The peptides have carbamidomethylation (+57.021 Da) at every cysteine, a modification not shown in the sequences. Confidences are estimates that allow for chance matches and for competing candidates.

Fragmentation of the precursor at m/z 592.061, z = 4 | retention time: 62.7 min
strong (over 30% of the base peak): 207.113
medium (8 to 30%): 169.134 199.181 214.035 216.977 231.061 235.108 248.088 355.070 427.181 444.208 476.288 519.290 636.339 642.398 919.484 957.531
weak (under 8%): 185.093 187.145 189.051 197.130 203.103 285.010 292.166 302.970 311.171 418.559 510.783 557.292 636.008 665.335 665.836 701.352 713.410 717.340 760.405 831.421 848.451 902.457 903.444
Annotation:
  248.088 y2+ +ND
  444.208 y4+ +PV
  557.292 y5+ +I
  848.451 y7+ +YK
  919.484 y8+ +A
  235.108 b2+ +SF
  231.061 y2-NH3+
  427.181 y4-NH3+
  831.421 y7-NH3+
  902.457 y8-NH3+
  665.335 b12-H2O++
  207.113 a2+
  169.134 PV-CO internal
  185.093 TT-H2O internal
  197.130 PV internal
  203.103 TT internal
  292.166 YK internal
  311.171 PVN internal
  476.288 AYKI internal
  665.836 b12-H2O++ 13C
Top hit: SFTTTIHKVNSMVAYKIPVND (0.90)
Explained intensity: 65%
Backbone bonds with an ion: 6 of 20
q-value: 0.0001
From protein: Mitotic spindle assembly checkpoint protein MAD2A (MAD2L1, Q13257)
Protein's organism: Homo sapiens
Measured neutral mass: 2364.215 Da
Order taken from the database: S1-F2, T3-V13, Y15-K16, P18-V19, N20-D21

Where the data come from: Material from Homo sapiens was analysed. The sample: strain: HEK293; material: cells; extract: FLAG immunoprecipitation. The protease used was trypsin. Data were collected with HCD fragmentation on Q Exactive HF.